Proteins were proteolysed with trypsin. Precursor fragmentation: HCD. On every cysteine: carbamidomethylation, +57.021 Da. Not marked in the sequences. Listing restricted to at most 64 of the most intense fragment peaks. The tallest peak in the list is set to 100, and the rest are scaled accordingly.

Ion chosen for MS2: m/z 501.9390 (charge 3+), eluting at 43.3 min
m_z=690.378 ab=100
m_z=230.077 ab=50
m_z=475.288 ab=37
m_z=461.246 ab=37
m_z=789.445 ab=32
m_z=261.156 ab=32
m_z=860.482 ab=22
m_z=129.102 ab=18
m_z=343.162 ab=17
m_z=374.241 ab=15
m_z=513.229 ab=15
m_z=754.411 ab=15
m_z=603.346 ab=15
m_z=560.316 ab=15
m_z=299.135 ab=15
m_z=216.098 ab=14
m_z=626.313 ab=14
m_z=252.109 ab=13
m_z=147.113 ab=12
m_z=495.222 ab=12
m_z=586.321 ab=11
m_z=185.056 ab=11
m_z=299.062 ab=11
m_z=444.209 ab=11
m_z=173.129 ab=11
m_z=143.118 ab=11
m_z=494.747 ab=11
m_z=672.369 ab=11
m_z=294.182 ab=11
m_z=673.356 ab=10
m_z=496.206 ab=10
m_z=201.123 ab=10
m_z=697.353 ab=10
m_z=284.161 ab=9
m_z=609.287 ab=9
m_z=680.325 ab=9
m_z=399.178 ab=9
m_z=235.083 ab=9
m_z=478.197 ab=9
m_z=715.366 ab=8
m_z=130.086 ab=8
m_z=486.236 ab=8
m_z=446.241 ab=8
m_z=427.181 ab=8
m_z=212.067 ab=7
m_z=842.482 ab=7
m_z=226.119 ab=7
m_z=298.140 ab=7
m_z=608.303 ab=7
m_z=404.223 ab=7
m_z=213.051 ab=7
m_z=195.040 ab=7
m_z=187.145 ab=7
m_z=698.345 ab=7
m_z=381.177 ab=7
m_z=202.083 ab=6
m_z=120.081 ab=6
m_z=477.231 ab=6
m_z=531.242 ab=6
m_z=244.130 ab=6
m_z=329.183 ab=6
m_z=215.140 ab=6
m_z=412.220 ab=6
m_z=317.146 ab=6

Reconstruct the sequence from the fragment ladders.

At charge 3+, a precursor m/z of 501.9390 gives a neutral mass of 1502.795 Da.

y series, read from the C-terminus, starting from water plus a proton (19.018):
y1 147.113: +128.095 = K
y2 261.156: +114.043 = N
y3 374.241: +113.085 = L/I
y4 475.288: +101.047 = T
y5 603.346: +128.058 = Q
y6 690.378: +87.032 = S
y7 789.445: +99.067 = V
y8 860.482: +71.037 = A
From the final y ion to the whole peptide (MH+): 643.32 = a stretch that the mass alone does not identify

b series read N-terminus first; origin at a proton (1.007):
b2 230.077: +229.070 = a gap consistent with D + N
b3 343.162: +113.085 = L/I
b4 444.209: +101.047 = T
b5 531.242: +87.033 = S
b7 715.366: +184.124 = a gap consistent with A + L/I

Given the precursor mass, the b ion at 531.242 and the y ion at 860.482 break bonds that are 113.09 apart: L/I

Result: [229.070]LTSLAVSQTLNK, incomplete where a mass is shown. L = Leu or Ile.

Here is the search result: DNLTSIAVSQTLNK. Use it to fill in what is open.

- DN: calculated 229.070, observed 229.070
Its calculated mass is 1502.794 Da, and the precursor gives 1502.795.

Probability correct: 99%
Annotation:
- 129.102: y1-H2O+
- 130.086: y1-NH3+
- 147.113: y1+
- 173.129: int(SI-CO)
- 187.145: int(LT-CO)
- 201.123: int(SI)
- 202.083: a2+
- 212.067: b2-H2O+
- 213.051: b2-NH3+
- 215.140: int(LT)
- 216.098: int(SQ)
- 230.077: b2+
- 244.130: y2-NH3+
- 261.156: y2+
- 299.135: int(SQT-H2O)
- 317.146: int(SQT)
- 329.183: int(NLT)
- 343.162: b3+
- 374.241: y3+
- 427.181: b4-NH3+
- 444.209: b4+
- 475.288: y4+
- 513.229: b5-H2O+
- 531.242: b5+
- 586.321: y5-NH3+
- 603.346: y5+
- 626.313: b6-H2O+
- 672.369: y6-H2O+
- 673.356: y6-NH3+
- 690.378: y6+
- 697.353: b7-H2O+
- 715.366: b7+
- 789.445: y7+
- 842.482: y8-H2O+
- 860.482: y8+